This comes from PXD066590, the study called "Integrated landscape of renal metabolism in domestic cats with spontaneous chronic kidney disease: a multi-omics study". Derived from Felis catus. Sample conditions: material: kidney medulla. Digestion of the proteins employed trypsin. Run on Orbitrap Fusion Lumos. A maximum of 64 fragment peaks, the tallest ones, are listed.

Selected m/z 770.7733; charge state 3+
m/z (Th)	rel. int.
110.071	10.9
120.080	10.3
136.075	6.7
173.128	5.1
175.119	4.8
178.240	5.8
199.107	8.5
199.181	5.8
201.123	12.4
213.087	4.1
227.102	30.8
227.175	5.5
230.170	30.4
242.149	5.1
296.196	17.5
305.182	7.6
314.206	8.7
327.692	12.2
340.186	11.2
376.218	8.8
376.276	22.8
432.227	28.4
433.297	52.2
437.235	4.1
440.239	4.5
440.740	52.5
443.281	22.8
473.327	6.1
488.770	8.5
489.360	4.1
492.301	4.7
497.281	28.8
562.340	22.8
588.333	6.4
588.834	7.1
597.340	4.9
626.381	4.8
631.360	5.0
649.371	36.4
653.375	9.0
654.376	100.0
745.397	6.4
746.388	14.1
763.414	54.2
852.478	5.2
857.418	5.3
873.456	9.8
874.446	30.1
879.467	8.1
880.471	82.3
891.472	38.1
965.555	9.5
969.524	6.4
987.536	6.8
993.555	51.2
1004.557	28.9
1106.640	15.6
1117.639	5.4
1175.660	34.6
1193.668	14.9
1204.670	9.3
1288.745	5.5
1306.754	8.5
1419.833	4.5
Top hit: [TMT6plex]-VNPNPELLSLLQNSEGK[TMT6plex] (near certain)
Molecular formula: C96[13C]8H174N24[15N]2O32 | Theoretical neutral mass: 2309.2997 Da | Mass error: -0.7 ppm | Matched intensity: 77% | Backbone bonds with an ion: 13 of 16 | Protein match: PDZ domain-containing protein (SYNPO2, A0ABI7XM53) | Position in protein: 704-720 | Organism: Felis catus | Precursor neutral mass: 2309.298 Da
Annotation:
m/z 376.276: y1
m/z 433.297: y2
m/z 562.340: y3
m/z 649.371: y4
m/z 763.414: y5
m/z 891.472: y6
m/z 1004.557: y7
m/z 1117.639: y8
m/z 1204.670: y9
m/z 443.281: b2
m/z 654.376: b4
m/z 880.471: b6
m/z 993.555: b7
m/z 1106.640: b8
m/z 1193.668: b9
m/z 1306.754: b10
m/z 1419.833: b11
m/z 631.360: y4-H2O
m/z 745.397: y5-H2O
m/z 746.388: y5-NH3
m/z 873.456: y6-H2O
m/z 874.446: y6-NH3
m/z 437.235: y6-H2O(2+)
m/z 987.536: y7-NH3
m/z 1175.660: b9-H2O
m/z 1288.745: b10-H2O
m/z 626.381: a4
m/z 852.478: a6
m/z 965.555: a7
m/z 173.128: int. LS-CO
m/z 199.107: int. PE-CO
m/z 199.181: int. LL-CO
m/z 201.123: int. LS
m/z 227.102: int. PE
m/z 227.175: int. LL
m/z 242.149: int. LQ
m/z 296.196: int. LLS-H2O
m/z 314.206: int. LLS
m/z 340.186: int. PEL
m/z 230.170: intact tag